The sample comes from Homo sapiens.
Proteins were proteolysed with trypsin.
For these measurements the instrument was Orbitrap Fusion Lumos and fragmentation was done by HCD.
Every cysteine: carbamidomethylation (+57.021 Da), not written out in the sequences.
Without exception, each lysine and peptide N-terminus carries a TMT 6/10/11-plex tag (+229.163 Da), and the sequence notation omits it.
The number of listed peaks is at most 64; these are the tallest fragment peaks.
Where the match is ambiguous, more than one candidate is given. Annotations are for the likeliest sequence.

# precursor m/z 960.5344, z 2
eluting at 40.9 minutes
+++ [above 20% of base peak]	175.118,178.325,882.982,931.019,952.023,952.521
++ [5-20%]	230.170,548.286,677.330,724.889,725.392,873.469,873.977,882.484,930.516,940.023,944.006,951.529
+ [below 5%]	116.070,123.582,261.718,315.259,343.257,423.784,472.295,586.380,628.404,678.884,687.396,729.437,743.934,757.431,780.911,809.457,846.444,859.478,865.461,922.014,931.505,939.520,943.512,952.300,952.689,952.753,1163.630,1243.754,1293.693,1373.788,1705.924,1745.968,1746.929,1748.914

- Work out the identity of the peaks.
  [(175.118, "y1"), (548.286, "y4"), (677.330, "y5"), (1163.630, "y7"), (724.889, "y9(2+)"), (343.257, "b1"), (472.295, "b2"), (628.404, "b3"), (757.431, "b4"), (1243.754, "b6"), (1745.968, "b10"), (873.469, "b10(2+)"), (780.911, "y10-NH3(2+)"), (315.259, "a1"), (951.529, "precursor-H2O(2+)"), (952.023, "precursor-NH3(2+)"), (729.437, "internal KEEL"), (230.170, "intact tag"), (725.392, "y9(2+) isotope")]

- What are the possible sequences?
  IEREKEELMER - almost certain

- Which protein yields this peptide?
  Moesin (MSN, P26038), residues 340 to 350; the same sequence is also encoded elsewhere (other genes: 1).

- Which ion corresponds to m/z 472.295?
  The peak at m/z 472.295 is the ion b2, which here means the first 2 residues (IE), charge 1+.

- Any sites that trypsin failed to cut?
  2 skipped, after R3 and K5.